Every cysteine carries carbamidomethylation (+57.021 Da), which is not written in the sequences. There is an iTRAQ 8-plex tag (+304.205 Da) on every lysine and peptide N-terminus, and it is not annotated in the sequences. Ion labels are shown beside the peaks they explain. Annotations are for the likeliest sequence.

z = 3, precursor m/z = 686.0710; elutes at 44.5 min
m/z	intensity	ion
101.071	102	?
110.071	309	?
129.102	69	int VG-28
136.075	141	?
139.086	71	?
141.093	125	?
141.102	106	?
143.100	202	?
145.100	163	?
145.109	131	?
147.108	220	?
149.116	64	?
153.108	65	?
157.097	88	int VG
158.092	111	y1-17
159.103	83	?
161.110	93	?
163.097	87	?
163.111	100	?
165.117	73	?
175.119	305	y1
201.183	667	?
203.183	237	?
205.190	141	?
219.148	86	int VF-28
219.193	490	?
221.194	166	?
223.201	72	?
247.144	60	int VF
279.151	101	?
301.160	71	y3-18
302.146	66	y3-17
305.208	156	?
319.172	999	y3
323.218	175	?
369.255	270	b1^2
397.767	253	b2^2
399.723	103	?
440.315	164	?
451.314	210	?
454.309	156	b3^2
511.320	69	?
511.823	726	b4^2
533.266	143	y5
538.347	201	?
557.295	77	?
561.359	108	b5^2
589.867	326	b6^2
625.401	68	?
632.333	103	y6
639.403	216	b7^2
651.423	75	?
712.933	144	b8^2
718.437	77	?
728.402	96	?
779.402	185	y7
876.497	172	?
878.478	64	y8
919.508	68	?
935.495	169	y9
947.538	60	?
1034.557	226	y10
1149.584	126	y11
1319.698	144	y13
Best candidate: KGIDVGVFVVDGSR
Assignment confidence: 0.99
Mods: only the fixed ones; Calculated mass: 2055.1938 Da; Mass error: -1.3 ppm; Backbone bonds with an ion: 11 of 13; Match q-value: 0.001; From protein: Chaperone DnaJ C-terminal domain-containing protein (PCOR1329_LOCUS61625, A0ABN9VZK7); Protein positions: 173-186; Precursor neutral mass: 2055.191 Da

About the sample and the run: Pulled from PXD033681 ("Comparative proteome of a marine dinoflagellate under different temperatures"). Source organism: Prorocentrum donghaiense. Recorded for this sample: material: cells; medium: K medium in filtered seawater (30 psu); itraq mix: 19, 22, 25 and 28 °C, two biological replicates each. Proteins were proteolysed with trypsin. These are HCD spectra acquired on Q Exactive.